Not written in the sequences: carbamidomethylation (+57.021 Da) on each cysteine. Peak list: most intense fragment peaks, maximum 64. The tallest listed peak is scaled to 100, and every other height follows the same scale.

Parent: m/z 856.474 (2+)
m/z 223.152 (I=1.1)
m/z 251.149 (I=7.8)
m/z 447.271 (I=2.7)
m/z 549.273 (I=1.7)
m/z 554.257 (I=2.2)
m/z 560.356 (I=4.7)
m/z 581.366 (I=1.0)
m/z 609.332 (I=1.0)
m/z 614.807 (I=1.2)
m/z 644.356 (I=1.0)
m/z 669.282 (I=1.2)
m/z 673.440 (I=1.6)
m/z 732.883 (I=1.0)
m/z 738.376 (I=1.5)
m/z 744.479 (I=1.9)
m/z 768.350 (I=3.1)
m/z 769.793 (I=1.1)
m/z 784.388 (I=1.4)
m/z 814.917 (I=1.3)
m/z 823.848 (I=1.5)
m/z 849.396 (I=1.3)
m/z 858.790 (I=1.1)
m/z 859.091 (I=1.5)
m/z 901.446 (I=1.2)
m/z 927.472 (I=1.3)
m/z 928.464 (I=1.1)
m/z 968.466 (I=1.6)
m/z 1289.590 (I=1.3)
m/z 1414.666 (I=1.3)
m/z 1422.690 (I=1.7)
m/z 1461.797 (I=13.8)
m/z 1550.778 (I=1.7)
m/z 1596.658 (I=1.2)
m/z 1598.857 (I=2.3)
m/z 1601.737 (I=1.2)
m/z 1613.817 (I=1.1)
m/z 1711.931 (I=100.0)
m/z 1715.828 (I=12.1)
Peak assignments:
554.257 y4
669.282 y5
768.350 y6
968.466 y8
1461.797 y13
1598.857 y14
251.149 b2
447.271 b4
560.356 b5
673.440 b6
744.479 b7
223.152 a2
1711.931 precursor
581.366 int PVILAS
Plausible peptides:
1. LHPVILASIVDSYER [0.99]
Calculated mass: 1710.9305 Da; Share of listed intensity explained: 78%; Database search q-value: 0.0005; Species: Homo sapiens; Observed mass: 1710.933 Da; Residues the ladder does not order: P3-V4, S8-I9, S12-R15

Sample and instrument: The sample is from Homo sapiens. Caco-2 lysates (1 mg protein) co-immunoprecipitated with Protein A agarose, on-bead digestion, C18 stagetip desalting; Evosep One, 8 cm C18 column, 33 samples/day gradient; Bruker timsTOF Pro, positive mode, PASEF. Sample details: strain: Caco-2; material: cells. Protease: trypsin. Peaks come from MaxQuant's processed lists, in which most multiply charged fragments are given as 1+.